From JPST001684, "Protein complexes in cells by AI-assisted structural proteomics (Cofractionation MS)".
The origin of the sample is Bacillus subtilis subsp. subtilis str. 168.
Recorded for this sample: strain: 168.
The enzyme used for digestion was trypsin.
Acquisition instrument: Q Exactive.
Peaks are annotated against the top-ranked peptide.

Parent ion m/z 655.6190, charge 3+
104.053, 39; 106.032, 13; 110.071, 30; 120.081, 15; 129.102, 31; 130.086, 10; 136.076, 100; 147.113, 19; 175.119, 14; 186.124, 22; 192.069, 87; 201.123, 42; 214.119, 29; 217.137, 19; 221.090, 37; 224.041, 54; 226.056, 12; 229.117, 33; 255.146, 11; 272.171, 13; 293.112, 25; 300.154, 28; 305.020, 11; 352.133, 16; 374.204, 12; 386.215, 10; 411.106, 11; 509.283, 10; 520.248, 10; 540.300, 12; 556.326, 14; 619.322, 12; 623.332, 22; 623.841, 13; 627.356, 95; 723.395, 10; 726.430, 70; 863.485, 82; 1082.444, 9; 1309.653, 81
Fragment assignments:
  147.113 y1
  221.090 b2
  352.133 b3
  129.102 y1-H2O
  130.086 y1-NH3
  374.204 y4-CH4SO
  104.053 imm(M)
  136.076 imm(Y)
Match: YGMIYVDRDNEGNGSM[Oxidation]K
Confidence in the match: 0.60
Close rivals: none